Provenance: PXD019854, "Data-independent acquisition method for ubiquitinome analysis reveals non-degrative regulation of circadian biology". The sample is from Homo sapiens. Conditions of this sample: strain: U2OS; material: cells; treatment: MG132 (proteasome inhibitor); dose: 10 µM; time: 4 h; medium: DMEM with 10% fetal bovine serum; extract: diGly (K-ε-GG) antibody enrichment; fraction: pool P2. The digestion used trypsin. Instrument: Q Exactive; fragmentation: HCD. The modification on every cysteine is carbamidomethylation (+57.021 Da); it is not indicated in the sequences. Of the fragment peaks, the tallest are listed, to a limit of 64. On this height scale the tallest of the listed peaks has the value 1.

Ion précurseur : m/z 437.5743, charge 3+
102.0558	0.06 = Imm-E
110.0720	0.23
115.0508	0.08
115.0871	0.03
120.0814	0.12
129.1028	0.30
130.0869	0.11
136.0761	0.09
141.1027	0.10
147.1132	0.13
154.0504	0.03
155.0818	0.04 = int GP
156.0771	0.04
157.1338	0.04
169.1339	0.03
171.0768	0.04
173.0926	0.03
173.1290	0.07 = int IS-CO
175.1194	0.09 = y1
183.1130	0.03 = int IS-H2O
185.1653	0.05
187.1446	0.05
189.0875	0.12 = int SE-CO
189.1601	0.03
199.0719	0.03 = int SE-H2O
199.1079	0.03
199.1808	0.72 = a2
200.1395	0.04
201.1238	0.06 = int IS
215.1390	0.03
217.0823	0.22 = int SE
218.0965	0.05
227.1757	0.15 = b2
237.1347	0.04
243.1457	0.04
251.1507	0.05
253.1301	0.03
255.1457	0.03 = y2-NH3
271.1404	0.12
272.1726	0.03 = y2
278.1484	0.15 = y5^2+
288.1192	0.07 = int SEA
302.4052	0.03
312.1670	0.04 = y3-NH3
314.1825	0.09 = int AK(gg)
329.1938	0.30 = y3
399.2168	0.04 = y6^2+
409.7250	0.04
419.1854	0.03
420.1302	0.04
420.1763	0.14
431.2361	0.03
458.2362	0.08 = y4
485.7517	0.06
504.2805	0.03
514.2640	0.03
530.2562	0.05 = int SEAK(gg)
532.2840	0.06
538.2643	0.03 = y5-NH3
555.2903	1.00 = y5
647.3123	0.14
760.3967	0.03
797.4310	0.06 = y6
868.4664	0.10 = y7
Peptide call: IISEAK(gg)PEGPR
Chance of being right: 99%
Elemental formula: C56H95N17O19
Intensity explained: 58%
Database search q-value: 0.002
Source protein: Ubiquitin carboxyl-terminal hydrolase 13 (USP13, Q92995)
Neutral mass: 1309.701 Da
Termini: one end was not made by the enzyme
Residues whose order the peaks leave open: S3-E4